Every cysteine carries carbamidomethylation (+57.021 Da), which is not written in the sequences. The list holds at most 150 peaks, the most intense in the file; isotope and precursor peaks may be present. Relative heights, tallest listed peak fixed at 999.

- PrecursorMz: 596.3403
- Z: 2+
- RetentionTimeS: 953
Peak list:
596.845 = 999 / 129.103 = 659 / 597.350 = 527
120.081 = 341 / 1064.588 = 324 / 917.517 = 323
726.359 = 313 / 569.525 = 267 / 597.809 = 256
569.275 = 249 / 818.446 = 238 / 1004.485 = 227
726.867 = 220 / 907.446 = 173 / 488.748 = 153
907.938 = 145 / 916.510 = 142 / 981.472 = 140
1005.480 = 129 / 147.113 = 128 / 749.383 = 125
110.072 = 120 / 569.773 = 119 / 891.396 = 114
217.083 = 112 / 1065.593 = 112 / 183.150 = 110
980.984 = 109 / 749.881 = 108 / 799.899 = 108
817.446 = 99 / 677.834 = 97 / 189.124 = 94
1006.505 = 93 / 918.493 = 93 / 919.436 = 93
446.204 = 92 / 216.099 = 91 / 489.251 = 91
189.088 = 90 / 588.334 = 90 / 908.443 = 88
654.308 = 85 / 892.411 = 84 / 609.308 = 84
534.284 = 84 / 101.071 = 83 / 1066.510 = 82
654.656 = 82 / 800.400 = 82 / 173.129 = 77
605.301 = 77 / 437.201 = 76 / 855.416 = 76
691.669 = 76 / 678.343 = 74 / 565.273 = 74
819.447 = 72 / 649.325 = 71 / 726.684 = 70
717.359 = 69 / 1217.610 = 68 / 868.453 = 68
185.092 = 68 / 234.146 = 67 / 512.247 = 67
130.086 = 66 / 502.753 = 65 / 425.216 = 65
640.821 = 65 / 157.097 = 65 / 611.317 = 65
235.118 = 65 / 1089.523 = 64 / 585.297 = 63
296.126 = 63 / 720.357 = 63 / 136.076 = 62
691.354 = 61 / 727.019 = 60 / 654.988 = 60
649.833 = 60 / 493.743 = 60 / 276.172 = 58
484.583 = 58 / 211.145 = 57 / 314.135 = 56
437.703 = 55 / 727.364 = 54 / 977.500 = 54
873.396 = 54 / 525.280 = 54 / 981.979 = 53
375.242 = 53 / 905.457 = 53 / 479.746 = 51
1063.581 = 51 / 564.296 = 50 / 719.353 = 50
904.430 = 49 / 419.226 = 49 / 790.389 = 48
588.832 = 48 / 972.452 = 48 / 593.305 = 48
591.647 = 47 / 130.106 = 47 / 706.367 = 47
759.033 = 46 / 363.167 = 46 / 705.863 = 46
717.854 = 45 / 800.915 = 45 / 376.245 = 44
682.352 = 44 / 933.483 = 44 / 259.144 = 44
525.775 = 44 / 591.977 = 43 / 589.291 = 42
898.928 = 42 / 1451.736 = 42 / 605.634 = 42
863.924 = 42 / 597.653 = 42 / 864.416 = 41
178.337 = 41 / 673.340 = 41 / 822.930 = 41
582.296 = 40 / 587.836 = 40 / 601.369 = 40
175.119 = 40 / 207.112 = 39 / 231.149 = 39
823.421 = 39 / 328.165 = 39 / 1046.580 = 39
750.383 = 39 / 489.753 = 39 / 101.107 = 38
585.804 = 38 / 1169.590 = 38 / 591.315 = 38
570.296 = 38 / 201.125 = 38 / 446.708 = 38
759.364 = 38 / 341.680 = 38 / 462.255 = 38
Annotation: y1 +K (147.113); y5 (601.369); y7 +SE (817.446); y8 +V (916.510); y9 +F (1063.581); b2 +KF (276.172); b3 +V (375.242); b5 +SE (591.315); b7 +VQ (818.446); y1-H2O (129.103); y1-NH3 (130.086); b2-NH3 (259.144); a1 (101.107); p-NH3 2+ (587.836); imm Q (101.071); imm F (120.081); y1-H2O 13C (130.106); b7 13C (819.447)
Rank 1: KFVSEVQNLK
Est. probability: 0.70
Close rivals: other 0.30
Precursor neutral mass: 1190.666 Da

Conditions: The material is from Homo sapiens. The study assesses protamine isoforms and post-translational modifications in human sperm to find how they differ in infertile men with reduced sperm motility or low sperm count. Sperm from fertile normozoospermic men, infertile asthenozoospermic men and infertile oligoasthenoteratozoospermic men were analysed by top-down and bottom-up LC-MS. These bottom-up runs digest gel-isolated protamine bands with trypsin, chymotrypsin or elastase. Hypotonic sperm lysis, reduction/alkylation, HCl acid extraction and TCA precipitation of protamines; SDS-PAGE protamine 1/2 bands digested with trypsin, chymotrypsin or elastase; nanoLC C18 30 min gradient, Orbitrap Fusion Lumos data-dependent MS/MS. Experimental condition: material: sperm; extract: acid-extracted protamines, gel bands of protamine 1 and 2. Enzyme: trypsin. Data acquired on Orbitrap Fusion Lumos.